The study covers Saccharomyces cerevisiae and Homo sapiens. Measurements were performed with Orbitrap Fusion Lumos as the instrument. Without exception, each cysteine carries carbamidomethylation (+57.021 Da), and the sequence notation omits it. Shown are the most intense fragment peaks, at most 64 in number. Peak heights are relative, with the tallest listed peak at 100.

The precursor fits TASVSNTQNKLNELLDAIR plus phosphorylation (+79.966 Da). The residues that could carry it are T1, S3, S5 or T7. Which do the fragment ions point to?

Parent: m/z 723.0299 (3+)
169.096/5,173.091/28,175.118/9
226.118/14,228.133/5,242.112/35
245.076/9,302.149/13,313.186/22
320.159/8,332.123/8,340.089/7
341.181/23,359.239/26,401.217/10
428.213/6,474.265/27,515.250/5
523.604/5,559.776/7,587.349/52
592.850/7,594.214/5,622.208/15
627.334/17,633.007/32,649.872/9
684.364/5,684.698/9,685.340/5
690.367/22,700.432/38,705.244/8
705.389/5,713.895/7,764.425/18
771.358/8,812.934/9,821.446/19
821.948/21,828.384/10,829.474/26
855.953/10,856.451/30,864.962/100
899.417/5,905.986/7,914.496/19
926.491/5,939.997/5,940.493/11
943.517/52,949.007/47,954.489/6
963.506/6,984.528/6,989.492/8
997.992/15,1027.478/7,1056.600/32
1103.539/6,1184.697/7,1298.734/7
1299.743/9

What is seen for b2 at 173.091 and y17^2 at 997.992 fits S3 and does not fit T1. The ions b3 at 340.089, y15^2 at 864.962 and y16^2 at 914.496 fit S3 and not S5. Putting the modification on S3 matches y14^2 at 821.446, y15^2 at 864.962 and y16^2 at 914.496; putting it on T7 does not. site: S3 | peptide: TAS[Phospho]VSNTQNKLNELLDAIR.

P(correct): 0.98
Peak identities: {"175.118": "y1", "359.239": "y3", "474.265": "y4", "587.349": "y5", "700.432": "y6", "829.474": "y7", "943.517": "y8", "1056.600": "y9", "1184.697": "y10", "592.850": "y10^2", "1298.734": "y11", "649.872": "y11^2", "713.895": "y12^2", "764.425": "y13^2", "821.446": "y14^2", "864.962": "y15^2", "914.496": "y16^2", "997.992": "y17^2", "173.091": "b2", "340.089": "b3", "926.491": "y8-17", "705.389": "y12-17^2", "812.934": "y14-17^2", "856.451": "y15-17^2", "905.986": "y16-17^2", "949.007": "y17-98^2", "984.528": "y18-98^2", "242.112": "b3-98", "341.181": "b4-98", "428.213": "b5-98", "771.358": "b8-98", "685.340": "b13-98^2", "690.367": "precursor-98^3", "228.133": "int. LN", "821.948": "y14^2 isotope", "1299.743": "y11 isotope"}